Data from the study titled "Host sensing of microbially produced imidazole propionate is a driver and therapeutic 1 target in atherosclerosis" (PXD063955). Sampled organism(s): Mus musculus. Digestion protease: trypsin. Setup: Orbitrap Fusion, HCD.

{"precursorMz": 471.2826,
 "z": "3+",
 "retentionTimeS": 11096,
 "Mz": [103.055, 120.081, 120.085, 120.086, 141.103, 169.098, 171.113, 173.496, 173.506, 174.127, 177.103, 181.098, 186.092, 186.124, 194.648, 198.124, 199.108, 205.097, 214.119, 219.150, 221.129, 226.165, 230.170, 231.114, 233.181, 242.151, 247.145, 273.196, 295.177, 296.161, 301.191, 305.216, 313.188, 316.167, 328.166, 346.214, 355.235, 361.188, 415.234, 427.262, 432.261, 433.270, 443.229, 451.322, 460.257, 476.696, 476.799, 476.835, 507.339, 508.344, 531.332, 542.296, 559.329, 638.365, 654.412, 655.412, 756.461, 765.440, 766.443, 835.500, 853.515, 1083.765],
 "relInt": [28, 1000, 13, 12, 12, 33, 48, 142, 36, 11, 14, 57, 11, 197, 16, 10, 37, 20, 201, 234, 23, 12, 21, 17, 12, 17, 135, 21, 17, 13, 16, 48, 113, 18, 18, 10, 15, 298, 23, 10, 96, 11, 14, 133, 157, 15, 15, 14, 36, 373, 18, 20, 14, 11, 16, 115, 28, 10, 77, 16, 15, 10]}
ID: FVNVVPTFGK[+304.2071]
Confidence: 0.99
Other contenders: none in contention
Mass error: +4.5 ppm | Intensity explained: 82% | Bond coverage: 8 of 9 | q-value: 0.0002 | Protein: Ubiquitin-like FUBI-ribosomal protein eS30 fusion protein (Fau, P62862) | Position in protein: 116-125 | Taxon: Mus musculus | Measured neutral mass: 1410.826 Da
Labelled peaks: Imm-F 120.081, int. PT-CO 171.113, int. FG-CO 177.103, int. PT-H2O 181.098, int. VN-CO 186.124, int. PT 199.108, int. FG 205.097, int. VN 214.119, a2 219.150, y1^2 226.165, b2 247.145, cleaved tag 305.216, int. VNV 313.188, b3 361.188, y5^2 427.262, a4 432.261, b4-NH3 443.229, y1 451.322, b4 460.257, y6^2 476.799, y2 508.344, a5 531.332, b5-NH3 542.296, b5 559.329, b6-H2O 638.365, y3 655.412, y4 756.461, y5-H2O 835.500, y5 853.515